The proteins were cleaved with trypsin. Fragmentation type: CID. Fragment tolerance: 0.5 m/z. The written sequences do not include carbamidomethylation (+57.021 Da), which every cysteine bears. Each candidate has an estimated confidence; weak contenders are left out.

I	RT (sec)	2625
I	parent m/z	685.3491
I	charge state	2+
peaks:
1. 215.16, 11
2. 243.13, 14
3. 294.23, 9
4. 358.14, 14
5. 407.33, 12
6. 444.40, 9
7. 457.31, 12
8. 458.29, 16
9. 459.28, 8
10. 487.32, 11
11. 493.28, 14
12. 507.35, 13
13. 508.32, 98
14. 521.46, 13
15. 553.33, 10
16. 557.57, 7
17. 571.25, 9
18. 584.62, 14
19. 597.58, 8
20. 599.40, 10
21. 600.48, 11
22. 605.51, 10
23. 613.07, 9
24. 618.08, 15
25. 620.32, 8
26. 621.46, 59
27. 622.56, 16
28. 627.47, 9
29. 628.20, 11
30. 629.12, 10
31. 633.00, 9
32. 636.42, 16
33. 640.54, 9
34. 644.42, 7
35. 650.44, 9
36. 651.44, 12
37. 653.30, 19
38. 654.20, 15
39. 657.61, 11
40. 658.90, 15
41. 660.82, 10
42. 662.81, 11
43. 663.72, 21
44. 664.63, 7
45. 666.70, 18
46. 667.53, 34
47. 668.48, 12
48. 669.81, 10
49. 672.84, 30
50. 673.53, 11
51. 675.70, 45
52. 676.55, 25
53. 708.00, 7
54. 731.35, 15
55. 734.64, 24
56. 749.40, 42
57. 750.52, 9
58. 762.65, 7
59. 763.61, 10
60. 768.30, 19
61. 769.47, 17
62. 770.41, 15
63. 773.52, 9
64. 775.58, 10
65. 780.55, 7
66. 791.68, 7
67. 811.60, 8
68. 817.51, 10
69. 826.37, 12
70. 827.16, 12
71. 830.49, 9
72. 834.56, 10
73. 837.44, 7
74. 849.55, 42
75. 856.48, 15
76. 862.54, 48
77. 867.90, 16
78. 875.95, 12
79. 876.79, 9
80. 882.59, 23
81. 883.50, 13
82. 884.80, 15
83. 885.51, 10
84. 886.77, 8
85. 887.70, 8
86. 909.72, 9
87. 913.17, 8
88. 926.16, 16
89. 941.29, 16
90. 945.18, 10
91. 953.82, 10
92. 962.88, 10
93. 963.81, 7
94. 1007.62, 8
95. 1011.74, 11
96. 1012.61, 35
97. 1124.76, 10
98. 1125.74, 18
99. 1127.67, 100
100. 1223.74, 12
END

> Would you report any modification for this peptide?
Yes, record oxidation on M10.

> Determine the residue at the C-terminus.
Lysine, written K.

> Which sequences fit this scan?
LEDYDILTLM[Oxidation]K (confidence 99%)

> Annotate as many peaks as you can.
ion	m/z
a2	215.16
b2	243.13
y2	294.23
b3	358.14
y3	407.33
a4	493.28
y4	508.32
y5	621.46
y5 isotope	622.56
b5	636.42
y6	734.64
b6	749.40
b6 isotope	750.52
y7	849.55
b7	862.54
y8	1012.61
y9	1127.67
b10	1223.74

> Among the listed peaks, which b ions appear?
b2, b3, b5, b6, b7 and b10.